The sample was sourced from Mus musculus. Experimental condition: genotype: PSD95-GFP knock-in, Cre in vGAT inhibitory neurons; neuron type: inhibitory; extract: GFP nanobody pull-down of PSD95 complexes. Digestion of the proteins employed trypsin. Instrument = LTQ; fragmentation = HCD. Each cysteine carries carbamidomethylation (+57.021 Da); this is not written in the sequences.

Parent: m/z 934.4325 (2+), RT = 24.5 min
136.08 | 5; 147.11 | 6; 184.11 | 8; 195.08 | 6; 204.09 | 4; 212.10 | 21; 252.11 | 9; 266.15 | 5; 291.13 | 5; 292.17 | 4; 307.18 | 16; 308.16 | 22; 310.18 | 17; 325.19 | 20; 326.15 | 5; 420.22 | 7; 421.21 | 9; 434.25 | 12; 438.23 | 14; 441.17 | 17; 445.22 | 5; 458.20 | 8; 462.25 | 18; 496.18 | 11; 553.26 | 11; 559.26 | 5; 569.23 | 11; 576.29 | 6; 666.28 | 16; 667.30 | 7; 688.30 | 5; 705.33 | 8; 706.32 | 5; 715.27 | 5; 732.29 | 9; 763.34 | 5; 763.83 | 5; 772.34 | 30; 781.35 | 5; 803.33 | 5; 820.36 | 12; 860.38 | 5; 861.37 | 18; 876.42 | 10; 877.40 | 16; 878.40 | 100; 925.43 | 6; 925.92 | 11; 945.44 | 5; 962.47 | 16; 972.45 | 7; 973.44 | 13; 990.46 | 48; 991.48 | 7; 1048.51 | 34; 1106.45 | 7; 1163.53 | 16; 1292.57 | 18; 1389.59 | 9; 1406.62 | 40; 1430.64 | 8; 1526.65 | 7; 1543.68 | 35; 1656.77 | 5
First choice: NPLHNEDGLPNNDQYK
Confidence: 99%
Elemental formula: C79H118N24O29
Monoisotopic mass: 1866.8497 Da
Intensity explained: 90%
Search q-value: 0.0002
Protein: Glutamate receptor ionotropic, NMDA 2A (Grin2a, P35436)
Location: 1170-1185
Observed mass: 1866.850 Da
Order taken from the database: N1-P2
Annotated peaks: immonium Y (136.08), y1 (147.11), a2 (184.11), b2-NH3 (195.08), b2 (212.10), HN internal (252.11), y2-H2O (292.17), b3-H2O (307.18), b3-NH3 (308.16), y2 (310.18), b3 (325.19), PNN internal (326.15), y3-H2O (420.22), y3-NH3 (421.21), a4 (434.25), y3 (438.23), PNND internal (441.17), b4-NH3 (445.22), b4 (462.25), HNED internal (496.18), y4 (553.26), b5-NH3 (559.26), PNNDQ internal (569.23), b5 (576.29), y5 (667.30), b6-NH3 (688.30), b6 (705.33), PLHNED internal (706.32), PNNDQY internal (732.29), y6-H2O (763.34), y13-NH3(2+) (763.83), y13(2+) (772.34), y6 (781.35), b7-NH3 (803.33), b7 (820.36), y7-H2O (860.38), b15(2+) (861.37), y7 (878.40), p-H2O(2+) (925.43), p-NH3(2+) (925.92), a9 (962.47), b9-H2O (972.45), b9-NH3 (973.44), b9 (990.46), y8 (991.48), y9 (1048.51), y10 (1163.53), y11 (1292.57), y12-NH3 (1389.59), y12 (1406.62), b13 (1430.64), y13-NH3 (1526.65), y13 (1543.68), y14 (1656.77)